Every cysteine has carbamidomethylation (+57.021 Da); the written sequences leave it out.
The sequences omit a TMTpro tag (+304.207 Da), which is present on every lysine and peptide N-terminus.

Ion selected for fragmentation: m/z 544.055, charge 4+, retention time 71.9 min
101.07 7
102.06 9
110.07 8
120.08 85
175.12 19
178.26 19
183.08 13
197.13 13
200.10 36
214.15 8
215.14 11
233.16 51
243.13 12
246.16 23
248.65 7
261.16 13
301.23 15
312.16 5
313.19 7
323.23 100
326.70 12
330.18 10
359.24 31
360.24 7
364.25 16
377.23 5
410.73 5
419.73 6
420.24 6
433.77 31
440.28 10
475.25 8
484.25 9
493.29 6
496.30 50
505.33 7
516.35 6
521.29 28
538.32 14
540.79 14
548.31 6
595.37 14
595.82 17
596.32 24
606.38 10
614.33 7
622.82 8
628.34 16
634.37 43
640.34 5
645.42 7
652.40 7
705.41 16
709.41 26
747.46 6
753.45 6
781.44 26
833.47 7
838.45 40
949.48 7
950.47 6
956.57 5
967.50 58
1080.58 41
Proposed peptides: {"FLSELAQLEENVHLAR": "confident"}
Mods: only the fixed ones; Matched intensity: 54%; Backbone bonds with an ion: 12 of 15; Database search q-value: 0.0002; From protein: Myomesin 2 (Myom2, Q14BI5); Protein positions: 104-119; Neutral mass: 2172.191 Da; Residues the ladder does not order: F1-S3, A6-Q7
Peaks accounted for:
175.12,y1
246.16,y2
359.24,y3
496.30,y4
248.65,y4^2
595.37,y5
709.41,y6
838.45,y7
419.73,y7^2
967.50,y8
484.25,y8^2
1080.58,y9
540.79,y9^2
640.34,y11^2
652.40,b3
781.44,b4
410.73,y7-H2O^2
949.48,y8-H2O
950.47,y8-NH3
475.25,y8-H2O^2
595.82,y10-H2O^2
596.32,y10-NH3^2
753.45,a4
200.10,AQ internal
215.14,EL-CO internal
243.13,EL internal
313.19,LAQ internal
101.07,imm Q
102.06,imm E
110.07,imm H
120.08,imm F

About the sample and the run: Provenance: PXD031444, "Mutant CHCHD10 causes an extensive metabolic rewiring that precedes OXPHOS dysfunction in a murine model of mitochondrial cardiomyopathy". Derived from Mus musculus. Recorded for this sample: material: heart. Proteins were cut into peptides with trypsin. Tandem mass spectra were obtained on Orbitrap Fusion Lumos by means of HCD fragmentation.